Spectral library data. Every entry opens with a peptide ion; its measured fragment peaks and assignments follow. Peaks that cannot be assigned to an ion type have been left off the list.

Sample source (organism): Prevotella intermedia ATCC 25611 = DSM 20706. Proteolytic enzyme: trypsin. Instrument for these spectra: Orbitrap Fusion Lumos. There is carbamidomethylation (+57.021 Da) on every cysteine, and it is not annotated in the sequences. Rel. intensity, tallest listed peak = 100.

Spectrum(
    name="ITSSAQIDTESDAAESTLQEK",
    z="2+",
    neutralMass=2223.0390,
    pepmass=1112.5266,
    ms2=[(200.103, 21, "internal AQ"), (215.139, 23, "b2"), (371.192, 25, "b4-H2O"), (374.167, 18, "internal SSAQ"), (386.203, 31, "y3-H2O"), (404.214, 37, "y3"), (442.232, 18, "b5-H2O"), (517.297, 31, "y4"), (588.300, 41, "b6"), (618.344, 37, "y5"), (705.379, 50, "y6"), (834.421, 41, "y7"), (905.458, 38, "y8"), (976.491, 51, "y9"), (1178.554, 79, "y11"), (1307.606, 21, "y12"), (1408.644, 29, "y13"), (1505.655, 21, "y14-H2O"), (1506.641, 26, "y14-NH3"), (1523.672, 100, "y14"), (1619.732, 23, "y15-NH3"), (1636.750, 58, "y15"), (1747.791, 21, "y16-NH3")]
)
Estimated confidence: very strong, 99%

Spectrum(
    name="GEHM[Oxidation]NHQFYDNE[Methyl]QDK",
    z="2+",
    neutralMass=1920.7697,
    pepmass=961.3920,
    ms2=[(110.071, 37, "immonium H"), (129.102, 29, "y1-H2O"), (147.113, 30, "y1"), (262.139, 36, "y2"), (306.121, 32, "b3-H2O"), (324.130, 69, "b3"), (372.188, 41, "y3-H2O"), (373.173, 54, "y3-NH3"), (390.200, 40, "y3"), (521.210, 26, "b5-CH4SO"), (533.258, 24, "y4"), (630.275, 35, "y5-NH3"), (647.299, 44, "y5"), (658.269, 46, "b6-CH4SO"), (762.328, 44, "y6"), (786.330, 38, "b7-CH4SO"), (850.328, 24, "b7"), (925.393, 30, "y7"), (929.393, 74, "precursor-CH4SO++"), (929.894, 100, "precursor-CH4SO++ isotope"), (933.394, 21, "b8-CH4SO"), (997.393, 18, "b8"), (1072.458, 44, "y8"), (1096.457, 35, "b9-CH4SO"), (1183.478, 21, "y9-NH3"), (1200.510, 19, "y9"), (1211.489, 22, "b10-CH4SO")]
)
Estimated confidence: strong, 90%